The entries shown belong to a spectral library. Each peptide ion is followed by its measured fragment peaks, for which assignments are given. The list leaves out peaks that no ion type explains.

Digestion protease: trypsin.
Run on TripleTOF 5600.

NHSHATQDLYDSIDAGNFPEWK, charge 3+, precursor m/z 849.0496
147.113/42 y1
159.092/19 immonium W
227.103/57 internal PE
229.117/23 internal DL
235.081/34 b2-NH3
244.091/26 internal QD
252.105/62 b2
279.097/42 internal YD
333.188/226 y2
366.127/34 internal YDS
444.229/30 y3-H2O
559.283/845 y4
584.262/87 b10++
641.781/163 b11++
676.791/18 b12-NH3++
685.299/227 b12++
706.354/167 y5
732.839/144 b13-H2O++
776.336/68 b7
820.400/96 y6
877.418/412 y7
891.378/314 b8
948.452/308 y8
987.446/26 b9-NH3
1004.451/178 b9
1046.455/65 y9-NH3
1063.482/1000 y9
1167.518/83 b10
1176.564/118 y10
1200.012/21 b21++
1263.588/92 y11
1351.569/142 b12-H2O
1378.634/114 y12
1541.682/61 y13
1597.667/98 b14
1668.735/88 b15
1986.868/251 b18
2545.132/601 p
Confidence: very strong, 99%